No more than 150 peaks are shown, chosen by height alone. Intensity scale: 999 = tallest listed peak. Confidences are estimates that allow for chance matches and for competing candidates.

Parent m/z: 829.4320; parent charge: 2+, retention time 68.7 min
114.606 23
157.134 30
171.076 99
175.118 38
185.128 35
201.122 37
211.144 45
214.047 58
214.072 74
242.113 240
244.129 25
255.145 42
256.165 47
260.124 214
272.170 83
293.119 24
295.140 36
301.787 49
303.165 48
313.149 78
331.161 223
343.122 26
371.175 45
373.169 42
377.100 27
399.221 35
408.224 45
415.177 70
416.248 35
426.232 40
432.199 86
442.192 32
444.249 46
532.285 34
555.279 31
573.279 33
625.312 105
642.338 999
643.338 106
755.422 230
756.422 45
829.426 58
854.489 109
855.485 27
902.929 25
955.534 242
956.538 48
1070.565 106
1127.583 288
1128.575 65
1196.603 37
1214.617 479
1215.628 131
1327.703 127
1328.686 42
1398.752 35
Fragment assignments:
- 175.12: y1 +R
- 272.17: y2 +P
- 432.20: y3 +C(+57.02)
- 642.34: y5 +PI
- 755.42: y6 +I
- 854.49: y7 +V
- 955.53: y8 +T
- 1070.57: y9 +D
- 1127.58: y10 +G
- 1214.62: y11 +S
- 1327.70: y12 +L
- 260.12: b3 +STA
- 331.16: b4 +A
- 444.25: b5 +L
- 255.15: y2-NH3
- 415.18: y3-NH3
- 625.31: y5-NH3
- 1196.60: y11-H2O
- 171.08: b2-H2O
- 242.11: b3-H2O
- 313.15: b4-H2O
- 426.23: b5-H2O
- 303.17: a4
- 416.25: a5
- 829.43: precursor 2+
- 157.13: internal AL-CO
- 185.13: internal AL
- 201.12: internal LS
- 211.14: internal IP
- 244.13: internal TAA
- 256.17: internal AAL
- 371.18: internal PIC(+57.02)
- 373.17: internal LSGD
- 643.34: y5 iso1
- 756.42: y6 iso1
- 855.49: y7 iso1
- 956.54: y8 iso1
- 1215.63: y11 iso1
First choice: STAALSGDTVIPIC(+57.02)PR [99%]
Modifications: carbamidomethylation on C14
Chemical formula: C70H120N20O24S
Calculated mass: 1656.8505 Da
Error: -0.6 ppm
Intensity explained: 87%
Backbone bonds with an ion: 12 of 15
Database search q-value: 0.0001
Source protein: Isoform 2 of Ensconsin (Map7, O88735-2)
Residues: 242-257
Species: Mus musculus
Observed mass: 1656.849 Da
Order not shown by the fragments: S1-A3, P12-I13

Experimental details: Species listed for the study: Bos taurus and Mus musculus. The digesting enzyme was trypsin. MS2 spectra: HCD, acquired on Q Exactive HF.